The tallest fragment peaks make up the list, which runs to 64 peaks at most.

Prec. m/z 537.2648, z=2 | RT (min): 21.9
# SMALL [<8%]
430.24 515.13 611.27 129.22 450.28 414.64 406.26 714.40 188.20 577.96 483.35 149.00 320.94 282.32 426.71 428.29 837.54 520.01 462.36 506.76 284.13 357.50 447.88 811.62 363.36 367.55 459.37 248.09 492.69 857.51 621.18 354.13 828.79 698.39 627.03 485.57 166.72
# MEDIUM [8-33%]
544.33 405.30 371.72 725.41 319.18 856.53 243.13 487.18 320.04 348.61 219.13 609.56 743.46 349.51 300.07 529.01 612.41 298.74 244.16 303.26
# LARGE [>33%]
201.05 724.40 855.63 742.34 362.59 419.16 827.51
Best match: RSEGGGPTIEA (prob. 99%)
Modified residues: none
Precursor error: +0.1 ppm
Share of listed intensity explained: 36%
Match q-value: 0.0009
Measured neutral mass: 1072.515 Da
Order not shown by the fragments: R1-G4, P7-T8, E10-A11
Peak labels: a1 (129.22), y2 (219.13), b8(2+) (371.72), b4 (430.24), b5 (487.18), b6 (544.33), a8 (714.40), b8-H2O (724.40), b8 (742.34), b8+i (743.46), b9-H2O (837.54), b9 (855.63), b9+i (856.53)

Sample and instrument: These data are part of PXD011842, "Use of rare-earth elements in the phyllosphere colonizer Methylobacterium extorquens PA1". Organism: Methylorubrum extorquens PA1. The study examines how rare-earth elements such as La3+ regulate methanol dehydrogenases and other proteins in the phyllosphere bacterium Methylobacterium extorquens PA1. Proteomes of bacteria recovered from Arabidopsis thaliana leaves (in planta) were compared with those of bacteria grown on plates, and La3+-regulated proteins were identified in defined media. Conditions of this sample: strain: PA1; material: bacterial cells; setting: in planta (Arabidopsis thaliana phyllosphere). The proteins underwent trypsin digestion. Spectra were acquired by HCD fragmentation; the instrument was Orbitrap Fusion. MS2 resolution: low (0.5 m/z tolerance).